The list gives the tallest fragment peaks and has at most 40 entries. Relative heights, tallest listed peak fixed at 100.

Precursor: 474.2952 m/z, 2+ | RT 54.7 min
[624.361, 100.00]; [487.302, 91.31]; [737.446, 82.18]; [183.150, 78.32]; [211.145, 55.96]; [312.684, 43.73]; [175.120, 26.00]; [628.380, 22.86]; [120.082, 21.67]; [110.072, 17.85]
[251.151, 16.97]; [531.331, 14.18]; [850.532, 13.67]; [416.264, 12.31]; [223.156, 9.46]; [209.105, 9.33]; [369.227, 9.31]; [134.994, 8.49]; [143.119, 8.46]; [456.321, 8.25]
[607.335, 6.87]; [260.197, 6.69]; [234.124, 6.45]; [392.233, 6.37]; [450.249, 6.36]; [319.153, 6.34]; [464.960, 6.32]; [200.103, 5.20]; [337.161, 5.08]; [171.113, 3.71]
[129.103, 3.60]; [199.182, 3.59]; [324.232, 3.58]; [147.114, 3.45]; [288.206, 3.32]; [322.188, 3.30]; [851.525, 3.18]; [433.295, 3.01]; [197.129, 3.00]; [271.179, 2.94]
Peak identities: y1 175.120; y2 288.206; y3 416.264; y4 487.302; y5 624.361; y5++ 312.684; y6 737.446; y6++ 369.227; y7 850.532; b2 211.145; b3 324.232; y2-NH3 271.179; y5-NH3 607.335; a2 183.150; int AQ 200.103; int HA 209.105; int LH-CO 223.156; int LH 251.151; int LHA 322.188; int HAQ 337.161; int LHAQ 450.249; Imm-H 110.072
Rank 1: PLLHAQLR
Confidence: firm
Alternatives: none close
Modified residues: none | Elemental formula: C43H74N14O10 | Error: +4.9 ppm | Share of listed intensity explained: 81% | Cleavages seen: 7 of 7 | Source protein: Protein flightless-1 homolog (FLII, Q13045) | Protein positions: 185-192 | Protein's organism: Homo sapiens | Neutral mass: 946.576 Da | Stretches of unproven order: none

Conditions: The sample analysed here came from Homo sapiens. Which fragmentation method? HCD.